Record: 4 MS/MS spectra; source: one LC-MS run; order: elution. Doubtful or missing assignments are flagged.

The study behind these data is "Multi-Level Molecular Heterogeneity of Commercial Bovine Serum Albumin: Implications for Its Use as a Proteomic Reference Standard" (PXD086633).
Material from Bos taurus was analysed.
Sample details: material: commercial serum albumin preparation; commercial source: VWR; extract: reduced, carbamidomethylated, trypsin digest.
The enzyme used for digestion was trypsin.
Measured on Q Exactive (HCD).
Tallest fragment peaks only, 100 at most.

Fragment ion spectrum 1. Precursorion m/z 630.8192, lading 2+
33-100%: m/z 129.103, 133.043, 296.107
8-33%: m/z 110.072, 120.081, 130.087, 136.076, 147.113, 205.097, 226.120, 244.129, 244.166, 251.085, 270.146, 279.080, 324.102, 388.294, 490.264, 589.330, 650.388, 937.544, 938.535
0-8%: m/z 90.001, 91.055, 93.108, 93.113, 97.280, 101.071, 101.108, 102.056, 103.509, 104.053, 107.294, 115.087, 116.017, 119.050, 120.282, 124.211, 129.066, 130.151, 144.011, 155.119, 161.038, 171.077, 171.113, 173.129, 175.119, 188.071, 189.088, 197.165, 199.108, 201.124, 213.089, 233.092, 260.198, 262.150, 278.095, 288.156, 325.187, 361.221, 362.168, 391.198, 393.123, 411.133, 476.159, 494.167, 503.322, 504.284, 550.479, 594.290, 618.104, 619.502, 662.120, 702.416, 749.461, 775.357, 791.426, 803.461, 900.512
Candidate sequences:
1. C[Carbamidomethyl]YSTVFDKLK | 99%
Monoisotopic mass: 1259.6220 Da | Precursor mass error: +1.5 ppm | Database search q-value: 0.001
Ion assignments: 101.108 -> imm(K), 120.081 -> imm(F), 129.103 -> y1-H2O, 130.087 -> y1-NH3, 133.043 -> a1, 136.076 -> imm(Y), 147.113 -> y1, 171.077 -> internal ST-H2O, 173.129 -> internal TV-CO, 189.088 -> internal ST, 201.124 -> internal TV, 244.129 -> internal DK, 260.198 -> y2, 270.146 -> internal STV-H2O, 288.156 -> internal STV, 296.107 -> a2, 324.102 -> b2, 388.294 -> y3, 391.198 -> internal FDK, 393.123 -> b3-H2O, 411.133 -> b3, 490.264 -> internal VFDK, 494.167 -> b4-H2O, 503.322 -> y4, 504.284 -> internal FDKL, 650.388 -> y5, 749.461 -> y6, 937.544 -> y8

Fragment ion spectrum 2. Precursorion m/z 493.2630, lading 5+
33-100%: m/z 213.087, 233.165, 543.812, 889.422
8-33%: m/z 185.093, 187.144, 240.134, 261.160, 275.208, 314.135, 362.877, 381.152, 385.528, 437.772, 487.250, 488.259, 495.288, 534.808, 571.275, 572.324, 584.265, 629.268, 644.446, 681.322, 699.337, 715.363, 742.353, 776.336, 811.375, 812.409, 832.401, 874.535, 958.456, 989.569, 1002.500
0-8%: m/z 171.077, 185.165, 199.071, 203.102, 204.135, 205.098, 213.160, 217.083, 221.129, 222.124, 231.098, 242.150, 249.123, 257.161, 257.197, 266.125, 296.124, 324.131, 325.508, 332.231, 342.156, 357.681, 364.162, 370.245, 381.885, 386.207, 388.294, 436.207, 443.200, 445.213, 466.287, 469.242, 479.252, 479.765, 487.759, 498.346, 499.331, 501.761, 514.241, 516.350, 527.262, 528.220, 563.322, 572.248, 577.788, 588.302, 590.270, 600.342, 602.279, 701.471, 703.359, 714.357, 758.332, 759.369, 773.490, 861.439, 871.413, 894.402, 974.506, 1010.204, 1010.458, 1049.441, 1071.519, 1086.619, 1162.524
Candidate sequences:
1. LFTFH[Carbamidomethyl]ADIC[Carbamidomethyl]TLPDTEKQIKK | 65%
Ion assignments: 185.093 -> internal PD-CO, 199.071 -> internal DT-H2O, 203.102 -> internal TE-CO, 213.087 -> internal PD, 217.083 -> internal DT, 221.129 -> internal FT-CO, 231.098 -> internal TE, 233.165 -> a2, 242.150 -> internal QI, 249.123 -> internal FT, 257.161 -> internal KQ, 257.197 -> y2-H2O, 261.160 -> b2, 266.125 -> internal H[Carbamidomethyl]A, 275.208 -> y2, 296.124 -> internal PDT-H2O, 314.135 -> internal PDT, 342.156 -> internal FH[Carbamidomethyl], 362.877 -> y9³⁺, 370.245 -> internal KQI, 381.152 -> internal H[Carbamidomethyl]AD, 386.207 -> internal EKQ, 388.294 -> y3, 436.207 -> b7-H2O²⁺, 437.772 -> y7²⁺, 445.213 -> b7²⁺, 487.250 -> internal TEKQ, 495.288 -> y8²⁺, 499.331 -> y4-NH3, 501.761 -> b8²⁺, 514.241 -> internal TFH[Carbamidomethyl]A, 516.350 -> y4, 528.220 -> internal FH[Carbamidomethyl]AD, 534.808 -> y9-H2O²⁺, 543.812 -> y9²⁺, 571.275 -> internal PDTEK, 590.270 -> internal FTFH[Carbamidomethyl], 644.446 -> y5, 699.337 -> internal PDTEKQ, 703.359 -> b5, 773.490 -> y6, 871.413 -> b7-H2O, 874.535 -> y7, 889.422 -> b7, 974.506 -> a8, 989.569 -> y8, 1002.500 -> b8, 1086.619 -> y9, 1162.524 -> b9

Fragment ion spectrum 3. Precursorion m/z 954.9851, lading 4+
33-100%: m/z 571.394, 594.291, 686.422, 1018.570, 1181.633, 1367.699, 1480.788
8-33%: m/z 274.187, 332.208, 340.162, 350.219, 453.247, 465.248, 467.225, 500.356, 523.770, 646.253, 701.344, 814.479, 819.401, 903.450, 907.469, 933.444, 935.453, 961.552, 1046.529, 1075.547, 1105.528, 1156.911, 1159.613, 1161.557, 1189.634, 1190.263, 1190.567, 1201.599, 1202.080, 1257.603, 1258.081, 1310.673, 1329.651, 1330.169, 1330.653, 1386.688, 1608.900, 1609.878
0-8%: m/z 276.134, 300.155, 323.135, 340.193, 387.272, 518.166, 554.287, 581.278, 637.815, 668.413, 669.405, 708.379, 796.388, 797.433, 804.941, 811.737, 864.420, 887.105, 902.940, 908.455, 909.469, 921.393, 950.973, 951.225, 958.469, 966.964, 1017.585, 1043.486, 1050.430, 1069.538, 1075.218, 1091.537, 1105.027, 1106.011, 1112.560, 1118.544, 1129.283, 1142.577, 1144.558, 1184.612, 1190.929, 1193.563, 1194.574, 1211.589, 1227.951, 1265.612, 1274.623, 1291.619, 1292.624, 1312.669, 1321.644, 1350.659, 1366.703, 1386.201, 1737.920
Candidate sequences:
1. HLVDEPQNLIKQNC[Carbamidomethyl]DQFEKLGEYGFQN[Deamidated]ALIVR | 99%
Monoisotopic mass: 3815.8941 Da | Precursor mass error: +4.5 ppm | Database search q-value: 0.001
Ion assignments: 274.187 -> y2, 276.134 -> internal QF, 300.155 -> internal LGE, 332.208 -> b3-H2O, 340.162 -> internal PQN, 350.219 -> b3, 387.272 -> y3, 453.247 -> internal PQNL, 465.248 -> b4, 467.225 -> b8²⁺, 500.356 -> y4, 518.166 -> internal QNC[Carbamidomethyl]D, 523.770 -> b9²⁺, 571.394 -> y5, 594.291 -> b5, 686.422 -> y6, 708.379 -> b12²⁺, 804.941 -> y14²⁺, 814.479 -> y7, 819.401 -> b7, 902.940 -> b15²⁺, 903.450 -> b15²⁺+i, 933.444 -> b8, 961.552 -> y8, 966.964 -> b16²⁺, 1018.570 -> y9, 1046.529 -> b9, 1075.218 -> y27³⁺, 1075.547 -> y27³⁺+i, 1105.027 -> b18²⁺, 1105.528 -> b18²⁺+i, 1142.577 -> b10-NH3, 1144.558 -> y19²⁺, 1159.613 -> b10, 1181.633 -> y10, 1265.612 -> y21²⁺, 1310.673 -> y11, 1329.651 -> y22²⁺, 1350.659 -> y12-NH3, 1367.699 -> y12, 1386.201 -> y23²⁺, 1480.788 -> y13, 1737.920 -> y15

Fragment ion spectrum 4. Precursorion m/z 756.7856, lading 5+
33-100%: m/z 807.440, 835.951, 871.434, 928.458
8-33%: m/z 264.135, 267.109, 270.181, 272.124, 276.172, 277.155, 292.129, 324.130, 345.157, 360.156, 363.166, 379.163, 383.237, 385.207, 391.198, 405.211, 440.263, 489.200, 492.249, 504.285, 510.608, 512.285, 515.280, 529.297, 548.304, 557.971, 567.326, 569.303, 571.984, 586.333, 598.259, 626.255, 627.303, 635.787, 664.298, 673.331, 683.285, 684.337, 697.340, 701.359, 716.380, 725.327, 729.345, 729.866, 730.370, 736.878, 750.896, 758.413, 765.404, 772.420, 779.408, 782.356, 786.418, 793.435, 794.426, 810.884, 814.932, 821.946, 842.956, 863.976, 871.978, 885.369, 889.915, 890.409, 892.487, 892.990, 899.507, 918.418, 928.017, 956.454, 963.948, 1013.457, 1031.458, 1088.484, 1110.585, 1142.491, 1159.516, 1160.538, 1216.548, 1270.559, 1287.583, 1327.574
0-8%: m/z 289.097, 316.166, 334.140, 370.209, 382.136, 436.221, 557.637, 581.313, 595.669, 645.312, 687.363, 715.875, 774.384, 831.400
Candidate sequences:
1. FKDLGEEH[Carbamidomethyl]FKGLVLIAFSQYLQQC[Carbamidomethyl]PFDEHVK | 40%
2. FKDLGE[Carbamidomethyl]EHFKGLVLIAFSQYLQQC[Carbamidomethyl]PFDEHVK | 10%
3. FKDLGEE[Carbamidomethyl]HFKGLVLIAFSQYLQQC[Carbamidomethyl]PFDEHVK | 10%
4. FKDLGEEHFK[Carbamidomethyl]GLVLIAFSQYLQQC[Carbamidomethyl]PFDEHVK | 10%
The peaks do not settle the modification site.
Ion assignments for the leading candidate: 270.181 -> internal GLV, 276.172 -> b2, 345.157 -> internal FSQ-H2O, 360.156 -> internal PFD, 363.166 -> internal FSQ, 370.209 -> internal LQQ, 379.163 -> internal SQY, 382.136 -> internal DEH, 383.237 -> y3, 391.198 -> b3, 405.211 -> internal QYL, 436.221 -> y7²⁺, 489.200 -> internal PFDE, 492.249 -> internal SQYL, 504.285 -> b4, 512.285 -> y4, 557.637 -> b14³⁺, 557.971 -> b14³⁺+i, 626.255 -> internal PFDEH, 627.303 -> y5, 635.787 -> y10-NH3²⁺, 673.331 -> b11²⁺, 725.327 -> internal PFDEHV, 729.866 -> b12²⁺, 730.370 -> b12²⁺+i, 774.384 -> y6, 779.408 -> b13²⁺, 782.356 -> y12²⁺, 835.951 -> b14²⁺, 871.434 -> y7, 889.915 -> y14²⁺, 890.409 -> y14²⁺+i, 892.487 -> b15²⁺, 892.990 -> b15²⁺+i, 928.017 -> b16²⁺, 1013.457 -> b8, 1031.458 -> y8, 1142.491 -> y9-NH3, 1159.516 -> y9, 1160.538 -> b9, 1270.559 -> y10-NH3, 1287.583 -> y10